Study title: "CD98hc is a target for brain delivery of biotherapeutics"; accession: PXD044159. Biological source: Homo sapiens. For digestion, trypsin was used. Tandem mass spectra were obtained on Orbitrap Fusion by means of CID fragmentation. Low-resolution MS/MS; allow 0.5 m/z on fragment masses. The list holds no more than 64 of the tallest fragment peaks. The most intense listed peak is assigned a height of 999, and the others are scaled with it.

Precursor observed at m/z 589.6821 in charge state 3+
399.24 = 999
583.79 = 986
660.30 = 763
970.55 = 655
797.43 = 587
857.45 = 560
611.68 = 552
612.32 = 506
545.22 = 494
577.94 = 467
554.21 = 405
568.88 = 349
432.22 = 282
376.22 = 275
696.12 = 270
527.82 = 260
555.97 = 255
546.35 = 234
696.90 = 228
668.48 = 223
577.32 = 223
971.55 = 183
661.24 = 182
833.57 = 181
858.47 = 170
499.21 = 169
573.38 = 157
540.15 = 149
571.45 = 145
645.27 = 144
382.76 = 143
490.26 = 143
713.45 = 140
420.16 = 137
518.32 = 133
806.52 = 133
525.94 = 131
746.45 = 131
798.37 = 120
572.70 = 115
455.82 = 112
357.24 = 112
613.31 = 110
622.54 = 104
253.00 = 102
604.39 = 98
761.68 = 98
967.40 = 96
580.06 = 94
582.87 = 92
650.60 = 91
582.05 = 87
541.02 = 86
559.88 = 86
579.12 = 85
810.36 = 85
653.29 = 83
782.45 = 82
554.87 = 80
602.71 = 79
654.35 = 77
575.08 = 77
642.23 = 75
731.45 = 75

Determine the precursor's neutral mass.
Result 1766.024 Da; calc: (m/z − 1.00728) × 3.

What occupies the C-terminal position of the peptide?
Arginine, R.

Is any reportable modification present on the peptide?
Yes: a TMT 6/10/11-plex tag on the N-terminus.

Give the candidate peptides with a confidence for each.
[+229.1629]-VLGITSGIHDLGSLR [almost certain, 99%]

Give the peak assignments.
mz,ion
432.22,y4
545.22,y5 +L
660.30,y6 +D
399.24,y7^2+ +H
455.82,y8^2+ +I
967.40,y9 +G
527.82,y10^2+ +S
499.21,b3 +[+229.1629]-VLG
612.32,b4 +I
713.45,b5 +T
857.45,b7 +SG
970.55,b8 +I
554.21,b9^2+ +H
611.68,b10^2+ +D
668.48,b11^2+ +L
642.23,y6-18
782.45,b6-18
602.71,b10-18^2+
731.45,b13-18^2+
797.43,y7 or b14^2+
583.79,parent-18^3+
546.35,y5 iso1
613.31,b4 iso1
661.24,y6 iso1
858.47,b7 iso1
971.55,b8 iso1

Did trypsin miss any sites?
None.

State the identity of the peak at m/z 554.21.
The signal at m/z 554.21 is annotated b9^2+: the first 9 residues (VLGITSGIH), charge 2+.

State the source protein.
Sodium- and chloride-dependent betaine transporter (SLC6A12, P48065), residues 196 to 210.

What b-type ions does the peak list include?
b3, b4, b5, b7, b8, b9, b10 and b11.